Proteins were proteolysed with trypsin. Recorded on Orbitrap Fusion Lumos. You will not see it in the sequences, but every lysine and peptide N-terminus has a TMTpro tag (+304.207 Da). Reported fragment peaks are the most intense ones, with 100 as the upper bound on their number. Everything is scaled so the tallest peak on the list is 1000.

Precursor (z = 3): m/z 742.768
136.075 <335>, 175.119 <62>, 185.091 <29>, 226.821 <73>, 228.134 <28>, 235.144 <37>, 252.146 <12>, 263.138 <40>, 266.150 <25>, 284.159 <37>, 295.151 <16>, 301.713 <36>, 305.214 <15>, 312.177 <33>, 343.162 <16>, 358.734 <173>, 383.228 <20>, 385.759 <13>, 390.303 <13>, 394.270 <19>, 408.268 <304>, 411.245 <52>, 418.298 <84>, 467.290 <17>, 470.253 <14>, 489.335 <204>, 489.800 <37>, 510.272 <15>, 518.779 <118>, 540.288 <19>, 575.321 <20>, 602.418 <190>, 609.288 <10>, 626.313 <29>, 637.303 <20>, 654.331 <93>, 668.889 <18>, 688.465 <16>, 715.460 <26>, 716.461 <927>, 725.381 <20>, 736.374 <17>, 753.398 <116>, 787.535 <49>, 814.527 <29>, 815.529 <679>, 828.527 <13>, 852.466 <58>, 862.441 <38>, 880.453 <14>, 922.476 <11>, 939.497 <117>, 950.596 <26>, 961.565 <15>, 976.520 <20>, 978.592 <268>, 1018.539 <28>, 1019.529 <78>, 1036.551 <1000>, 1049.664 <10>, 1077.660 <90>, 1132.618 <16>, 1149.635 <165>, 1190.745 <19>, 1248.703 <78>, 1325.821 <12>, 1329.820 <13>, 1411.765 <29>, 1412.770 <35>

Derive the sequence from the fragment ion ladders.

The neutral mass of the precursor (m/z 742.768, 3+) is 2225.282 Da.

From a start of water plus a proton (19.018), the y ions read from the C-terminal end:
y1 175.119: +156.101 = R
y2 312.177: +137.058 = H
y3 411.245: +99.068 = V
y4 540.288: +129.043 = E
y5 654.331: +114.043 = N
y6 753.398: +99.067 = V
y7 852.466: +99.068 = V
y8 939.497: +87.031 = S
y9 1036.551: +97.054 = P
y10 1149.635: +113.084 = L/I
y11 1248.703: +99.068 = V
y12 1411.765: +163.062 = Y
Gap between the last y ion and the whole peptide (MH+): 814.52 = an open gap

b ladder, starting at 1.007 for a proton, read from the N-terminus:
b1 418.298: +417.291 = L/I with the terminal +304.21
b2 489.335: +71.037 = A
b3 602.418: +113.083 = L/I
b4 716.461: +114.043 = N
b5 815.529: +99.068 = V
b6 978.592: +163.063 = Y
b7 1077.660: +99.068 = V
b8 1190.745: +113.085 = L/I

The match is the peptide LALNVYVLPSVVNEVHR. Its calculated mass is 2225.286 Da. The steps do not tell L from I, so the letters chosen there are not shown by the ladders.

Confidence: very high, 99%
Fragment matches:
- 136.075: imm Y
- 175.119: y1
- 185.091: int PS
- 228.134: int LN
- 235.144: int VY-CO
- 263.138: int VY
- 266.150: int PSV-H2O
- 284.159: int PSV
- 295.151: y2-NH3
- 305.214: whole tag
- 312.177: y2
- 343.162: int VNE
- 383.228: int PSVV
- 390.303: a1
- 411.245: y3
- 418.298: b1
- 470.253: y8 2+
- 489.335: b2
- 518.779: y9 2+
- 540.288: y4
- 575.321: y10 2+
- 602.418: b3
- 626.313: int PSVVNE
- 637.303: y5-NH3
- 654.331: y5
- 688.465: a4
- 716.461: b4
- 736.374: y6-NH3
- 753.398: y6
- 787.535: a5
- 815.529: b5
- 852.466: y7
- 922.476: y8-NH3
- 939.497: y8
- 950.596: a6
- 961.565: b6-NH3
- 978.592: b6
- 1018.539: y9-H2O
- 1019.529: y9-NH3
- 1036.551: y9
- 1049.664: a7
- 1077.660: b7
- 1132.618: y10-NH3
- 1149.635: y10
- 1190.745: b8
- 1248.703: y11
- 1411.765: y12
- 1412.770: y12 isotope